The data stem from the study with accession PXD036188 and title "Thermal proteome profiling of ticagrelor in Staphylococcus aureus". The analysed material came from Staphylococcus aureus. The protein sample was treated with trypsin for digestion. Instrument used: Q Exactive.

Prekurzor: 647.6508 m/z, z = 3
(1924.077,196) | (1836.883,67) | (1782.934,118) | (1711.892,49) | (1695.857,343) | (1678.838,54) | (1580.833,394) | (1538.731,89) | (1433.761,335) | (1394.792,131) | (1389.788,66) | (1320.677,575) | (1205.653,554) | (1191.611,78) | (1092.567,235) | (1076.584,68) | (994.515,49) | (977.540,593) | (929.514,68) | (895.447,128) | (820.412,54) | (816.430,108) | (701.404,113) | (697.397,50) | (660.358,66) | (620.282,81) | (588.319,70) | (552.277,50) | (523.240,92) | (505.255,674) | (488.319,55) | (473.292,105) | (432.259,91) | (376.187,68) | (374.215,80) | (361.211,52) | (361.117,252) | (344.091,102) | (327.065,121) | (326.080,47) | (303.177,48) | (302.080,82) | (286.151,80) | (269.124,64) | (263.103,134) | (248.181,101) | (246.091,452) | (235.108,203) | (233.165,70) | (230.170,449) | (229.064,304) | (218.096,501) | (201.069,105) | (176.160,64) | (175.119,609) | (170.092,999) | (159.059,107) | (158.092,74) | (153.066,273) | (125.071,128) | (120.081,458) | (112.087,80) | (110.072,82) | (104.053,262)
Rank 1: NMDFLDIDK(tmt)DMAQR, probability 99%
PTMs: a TMT 6/10/11-plex tag on K9
Molecular formula: C79[13C]4H134N21[15N]O27S2
Monoisotopic mass: 1939.9335 Da
Mass error: -1.5 ppm
Bond coverage: 12 of 13
Observed mass: 1939.931 Da
Residues the ladder does not order: N1-M2
Ions assigned:
m/z 104.053: M immonium
m/z 112.087: R-NH3 immonium
m/z 120.081: F immonium
m/z 158.092: y1-NH3
m/z 175.119: y1
m/z 218.096: a2
m/z 229.064: b2-NH3
m/z 230.170: cleaved tag
m/z 235.108: DF-CO internal
m/z 246.091: b2
m/z 263.103: DF internal
m/z 286.151: y2-NH3
m/z 303.177: y2
m/z 344.091: b3-NH3
m/z 361.117: b3
m/z 374.215: y3
m/z 376.187: DFL internal
m/z 473.292: DK(tmt) internal
m/z 505.255: y4
m/z 588.319: DK(tmt)D internal
m/z 620.282: y5
m/z 701.404: DIDK(tmt) internal
m/z 977.540: y6
m/z 1092.567: y7
m/z 1205.653: y8
m/z 1320.677: y9
m/z 1433.761: y10
m/z 1580.833: y11
m/z 1678.838: y12-NH3
m/z 1695.857: y12